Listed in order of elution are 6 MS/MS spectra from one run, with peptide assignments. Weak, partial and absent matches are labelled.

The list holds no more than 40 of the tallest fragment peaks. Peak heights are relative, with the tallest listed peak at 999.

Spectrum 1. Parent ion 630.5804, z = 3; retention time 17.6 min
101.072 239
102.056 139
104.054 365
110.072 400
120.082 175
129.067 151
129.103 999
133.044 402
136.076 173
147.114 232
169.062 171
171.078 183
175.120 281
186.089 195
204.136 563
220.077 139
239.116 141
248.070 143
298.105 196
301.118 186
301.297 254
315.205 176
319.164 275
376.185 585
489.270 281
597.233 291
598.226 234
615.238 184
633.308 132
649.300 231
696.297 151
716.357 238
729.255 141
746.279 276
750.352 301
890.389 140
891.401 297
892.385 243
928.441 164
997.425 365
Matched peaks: {"101.072": "a1", "102.056": "imm(E)", "104.054": "imm(M)", "129.103": "y1-18", "133.044": "imm(C(cam))", "147.114": "y1", "169.062": "b2-17", "186.089": "b2", "204.136": "y2", "220.077": "internal SC[+57.0215]-28", "248.070": "internal SC[+57.0215]", "298.105": "b3-17", "301.118": "internal N[+0.9840]GQ", "319.164": "y3", "376.185": "y4", "489.270": "y5", "597.233": "b6-18", "615.238": "b6", "649.300": "y6", "729.255": "b7-17", "746.279": "b7", "750.352": "y7"}
Leading candidate: QGEN[+0.9840]GQMM[+15.9949]SC[+57.0215]TC[+57.0215]LGN[+0.9840]GK (prob. 90%)
Molecular formula: C70H116N22O31S4
Error: +7.1 ppm
Share of listed intensity explained: 63%
Bond coverage: 10 of 16
Neutral mass: 1888.719 Da

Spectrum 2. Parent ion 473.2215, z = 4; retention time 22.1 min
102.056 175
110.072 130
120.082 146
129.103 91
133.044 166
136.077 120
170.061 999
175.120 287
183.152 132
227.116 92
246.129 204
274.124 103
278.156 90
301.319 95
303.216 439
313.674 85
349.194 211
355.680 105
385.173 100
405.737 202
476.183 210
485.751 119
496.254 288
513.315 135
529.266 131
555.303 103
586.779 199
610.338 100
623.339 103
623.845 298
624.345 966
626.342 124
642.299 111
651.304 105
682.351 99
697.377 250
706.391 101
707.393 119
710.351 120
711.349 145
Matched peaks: {"102.056": "imm(E)", "110.072": "imm(H)", "133.044": "imm(C(cam))", "175.120": "y1", "278.156": "y4^2", "303.216": "y2", "313.674": "y5^2", "349.194": "y6^2", "405.737": "y7^2", "476.183": "b4", "485.751": "y8^2", "529.266": "y9^2", "555.303": "y4", "586.779": "y10^2", "626.342": "y5", "642.299": "y11-18^2", "651.304": "y11^2", "697.377": "y6"}
Leading candidate: N[+0.9840]SLC[+57.0215]IEN[+0.9840]SC[+57.0215]IAAHDKR (prob. 95%)
Molecular formula: C75H124N24O29S2
Error: +8.5 ppm
Share of listed intensity explained: 40%
Bond coverage: 11 of 15
Neutral mass: 1888.857 Da

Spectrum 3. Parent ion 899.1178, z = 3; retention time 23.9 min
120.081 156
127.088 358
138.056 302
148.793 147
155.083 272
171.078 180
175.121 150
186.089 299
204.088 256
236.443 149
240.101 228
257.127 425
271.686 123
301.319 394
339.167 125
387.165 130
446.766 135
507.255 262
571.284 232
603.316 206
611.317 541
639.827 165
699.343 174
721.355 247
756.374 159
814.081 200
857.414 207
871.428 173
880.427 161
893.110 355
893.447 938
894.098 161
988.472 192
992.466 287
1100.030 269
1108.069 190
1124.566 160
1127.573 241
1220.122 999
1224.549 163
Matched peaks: {"127.088": "internal PG-28", "155.083": "internal PG", "171.078": "internal P[+15.9949]G", "175.121": "y1", "186.089": "b2", "240.101": "b3-17", "257.127": "b3", "611.317": "y13^2", "639.827": "y14^2", "699.343": "y7", "756.374": "y8", "857.414": "y9", "893.110": "prec-18^3", "893.447": "prec-17^3", "1124.566": "y12", "1220.122": "y27^2"}
Leading candidate: QGAPGASGDRGPP[+15.9949]GPVGPPGLTGPAGEP[+15.9949]GR (prob. 15%); alternatively QGAP[+15.9949]GASGDRGPPGPVGPPGLTGPAGEP[+15.9949]GR (prob. 15%)
Same sequence; the site is what is uncertain.
Neutral mass: 2694.332 Da

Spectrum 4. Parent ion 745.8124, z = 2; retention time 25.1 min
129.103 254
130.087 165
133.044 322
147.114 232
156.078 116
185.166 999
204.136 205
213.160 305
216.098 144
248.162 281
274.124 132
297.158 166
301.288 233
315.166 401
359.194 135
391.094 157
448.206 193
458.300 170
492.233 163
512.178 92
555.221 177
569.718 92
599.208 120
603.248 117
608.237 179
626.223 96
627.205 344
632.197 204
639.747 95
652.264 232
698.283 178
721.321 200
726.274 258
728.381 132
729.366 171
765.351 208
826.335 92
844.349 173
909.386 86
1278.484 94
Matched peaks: {"129.103": "y1-18", "130.087": "y1-17", "133.044": "imm(C(cam))", "147.114": "y1", "185.166": "a2", "213.160": "b2", "248.162": "y2", "274.124": "internal LC[+57.0215]", "359.194": "y3-18", "492.233": "y4", "512.178": "b4", "599.208": "a5", "627.205": "b5", "652.264": "y5", "698.283": "a6", "726.274": "b6", "765.351": "y6"}
Leading candidate: VLC[+57.0215]DDVIC[+57.0215]DETK with an aluminium ion in place of three protons (+23.958 Da) (unlocalised) (prob. 90%)
Neutral mass: 1489.610 Da

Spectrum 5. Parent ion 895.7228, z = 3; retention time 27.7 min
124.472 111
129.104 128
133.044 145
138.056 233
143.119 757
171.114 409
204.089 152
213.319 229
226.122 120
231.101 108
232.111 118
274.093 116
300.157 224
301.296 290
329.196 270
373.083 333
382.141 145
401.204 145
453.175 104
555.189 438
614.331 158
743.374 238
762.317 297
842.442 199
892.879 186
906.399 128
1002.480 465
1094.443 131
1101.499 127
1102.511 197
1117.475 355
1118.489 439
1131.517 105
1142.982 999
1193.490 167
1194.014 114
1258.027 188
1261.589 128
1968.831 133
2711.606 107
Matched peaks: {"133.044": "imm(C(cam))", "143.119": "a2", "171.114": "b2", "226.122": "internal PQ", "231.101": "internal ET", "300.157": "b3", "329.196": "y3", "401.204": "b4", "614.331": "y6", "743.374": "y7", "842.442": "y8", "1002.480": "y9", "1094.443": "y19^2", "1142.982": "y20^2", "1193.490": "y21^2", "1258.027": "y22^2", "1261.589": "y11"}
Leading candidate: GIETPQC[+57.0215]DQSTGQC[+57.0215]VC[+57.0215]VEGVEGPR, carrying a sodium ion in place of a proton (+21.982 Da) at an undetermined site (prob. 40%)
Neutral mass: 2684.147 Da

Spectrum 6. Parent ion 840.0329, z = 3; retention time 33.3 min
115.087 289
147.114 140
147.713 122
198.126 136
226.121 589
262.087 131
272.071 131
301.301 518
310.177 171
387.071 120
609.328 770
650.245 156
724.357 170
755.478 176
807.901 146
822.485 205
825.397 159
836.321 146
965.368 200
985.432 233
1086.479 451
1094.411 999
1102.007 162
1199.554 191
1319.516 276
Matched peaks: {"147.114": "y1", "198.126": "internal PQ-28", "226.121": "internal PQ", "262.087": "internal TC[+57.0215]", "272.071": "b2", "310.177": "y2", "609.328": "y5", "650.245": "b6", "724.357": "y6", "825.397": "y7", "836.321": "b7", "965.368": "b8", "985.432": "y8", "1086.479": "y9", "1094.411": "b9", "1199.554": "y10", "1319.516": "b11"}
Leading candidate: C[+57.0215]Q[-17.0265]PSGHWEEPQITC[+57.0215]TDPTTYK (prob. 75%)
Neutral mass: 2517.077 Da

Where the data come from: Taxonomy: Homo sapiens. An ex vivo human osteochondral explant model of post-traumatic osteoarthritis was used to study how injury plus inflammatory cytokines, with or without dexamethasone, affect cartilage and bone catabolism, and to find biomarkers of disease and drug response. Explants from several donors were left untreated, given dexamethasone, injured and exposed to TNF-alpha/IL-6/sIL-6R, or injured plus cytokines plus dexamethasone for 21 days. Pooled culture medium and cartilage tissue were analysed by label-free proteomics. Conditions of this sample: material: explant culture medium; clinical group: normal (Collins grade 0-1); treatment: mechanical injury + TNF-alpha/IL-6/sIL-6R; dose: 60% strain impact; 25 ng/mL TNF-alpha + 50 ng/mL IL-6 + 250 ng/mL sIL-6R; time: pooled medium days 3-21; medium: low-glucose phenol red-free DMEM. Proteolysis: trypsin. The measurements used Q Exactive HF-X as the mass spectrometer and HCD for fragmentation.